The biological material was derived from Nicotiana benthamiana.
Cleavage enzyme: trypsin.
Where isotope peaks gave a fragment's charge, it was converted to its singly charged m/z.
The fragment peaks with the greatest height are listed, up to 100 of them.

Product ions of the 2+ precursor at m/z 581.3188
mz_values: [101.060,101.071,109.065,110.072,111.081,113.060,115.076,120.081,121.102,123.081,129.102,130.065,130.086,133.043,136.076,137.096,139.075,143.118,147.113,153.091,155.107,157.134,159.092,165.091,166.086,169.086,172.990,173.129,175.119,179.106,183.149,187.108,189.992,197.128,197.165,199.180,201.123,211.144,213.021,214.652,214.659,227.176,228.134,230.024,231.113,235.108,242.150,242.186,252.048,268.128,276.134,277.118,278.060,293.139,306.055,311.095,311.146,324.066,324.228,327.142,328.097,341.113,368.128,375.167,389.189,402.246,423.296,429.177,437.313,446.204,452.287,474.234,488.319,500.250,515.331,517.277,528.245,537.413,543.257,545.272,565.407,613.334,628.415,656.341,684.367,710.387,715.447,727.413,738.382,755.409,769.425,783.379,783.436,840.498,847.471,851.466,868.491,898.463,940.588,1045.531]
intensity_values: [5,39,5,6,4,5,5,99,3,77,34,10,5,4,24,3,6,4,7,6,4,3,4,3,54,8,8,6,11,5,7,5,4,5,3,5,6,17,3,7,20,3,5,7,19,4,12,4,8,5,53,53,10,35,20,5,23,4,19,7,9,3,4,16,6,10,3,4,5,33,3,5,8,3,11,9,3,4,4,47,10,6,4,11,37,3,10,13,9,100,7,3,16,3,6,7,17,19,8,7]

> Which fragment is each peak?
755.409 -> b7+ | 120.081 -> imm. F | 166.086 -> y1+ | 277.118 -> y2-NH3+ | 276.134 -> y2-H2O+ | 545.272 -> b5+ | 101.071 -> imm. Q | 446.204 -> internal PYNA | 136.076 -> imm. Y | 324.228 -> internal PLI | 868.491 -> b8+ | 375.167 -> internal PYN | 727.413 -> a7+ | 656.341 -> internal PYNAPL | 738.382 -> b7-NH3+ | 517.277 -> a5+ | 1045.531 -> y9-NH3+ | 851.466 -> b8-NH3+ | 474.234 -> b4+ | 197.128 -> b2+ | 543.257 -> internal PYNAP | 840.498 -> a8+ | 452.287 -> internal PLIQ | 528.245 -> b5-NH3+

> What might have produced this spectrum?
VPYNAPLIQF - secure, 99%